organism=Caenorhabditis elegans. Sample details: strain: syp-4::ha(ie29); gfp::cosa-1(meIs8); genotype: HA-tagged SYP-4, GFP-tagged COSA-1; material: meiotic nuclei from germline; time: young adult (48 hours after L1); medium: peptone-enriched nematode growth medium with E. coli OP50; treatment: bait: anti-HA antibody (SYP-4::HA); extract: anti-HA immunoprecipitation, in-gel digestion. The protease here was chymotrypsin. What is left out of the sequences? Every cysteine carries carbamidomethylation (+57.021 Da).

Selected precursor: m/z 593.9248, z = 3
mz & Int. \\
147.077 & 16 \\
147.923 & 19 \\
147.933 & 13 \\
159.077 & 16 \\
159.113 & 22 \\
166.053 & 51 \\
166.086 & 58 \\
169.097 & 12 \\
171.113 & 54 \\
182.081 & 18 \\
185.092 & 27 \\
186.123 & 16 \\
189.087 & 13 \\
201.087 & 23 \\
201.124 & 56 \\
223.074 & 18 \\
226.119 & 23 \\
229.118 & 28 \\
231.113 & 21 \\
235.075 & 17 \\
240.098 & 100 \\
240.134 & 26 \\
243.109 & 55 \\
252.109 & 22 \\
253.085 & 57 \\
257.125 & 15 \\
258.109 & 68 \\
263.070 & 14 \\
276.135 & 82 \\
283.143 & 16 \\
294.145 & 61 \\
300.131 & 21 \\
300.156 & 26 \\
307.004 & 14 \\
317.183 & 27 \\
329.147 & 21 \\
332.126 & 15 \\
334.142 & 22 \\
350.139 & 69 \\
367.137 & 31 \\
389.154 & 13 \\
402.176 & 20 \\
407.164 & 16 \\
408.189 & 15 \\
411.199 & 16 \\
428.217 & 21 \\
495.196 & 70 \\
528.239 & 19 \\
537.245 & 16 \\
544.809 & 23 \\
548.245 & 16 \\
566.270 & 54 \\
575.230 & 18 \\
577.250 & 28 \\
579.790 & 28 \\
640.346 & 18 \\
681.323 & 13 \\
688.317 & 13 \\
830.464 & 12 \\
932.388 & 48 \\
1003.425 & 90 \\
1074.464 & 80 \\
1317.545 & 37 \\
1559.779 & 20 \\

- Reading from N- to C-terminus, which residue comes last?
  M, methionine.

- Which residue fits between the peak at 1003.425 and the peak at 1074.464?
  Gap 71.039: alanine (A), residue mass 71.037.

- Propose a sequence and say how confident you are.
  GDQHHLDEAAAGDIPSM[+15.9949]
Match probability: 99%

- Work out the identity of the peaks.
  166.053 (y1), 189.087 (y2-64), 235.075 (y2-18), 253.085 (y2), 332.126 (y3-18), 350.139 (y3), 402.176 (b7^2), 575.230 (b5), 688.317 (b6), 932.388 (b8), 1003.425 (b9), 1074.464 (b10), 1317.545 (b13)

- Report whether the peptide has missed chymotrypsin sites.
  Cleavage did not occur after L6; the total is 1.

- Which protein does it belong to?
  Large ribosomal subunit protein uL1 (rpl-10a, Q9N4I4), residues 68 to 84 (not unique: other genes encoding it, 2).

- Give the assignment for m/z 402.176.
  mz=402.176; ion=b7^2; description=the first 7 residues (GDQHHLD), charge 2+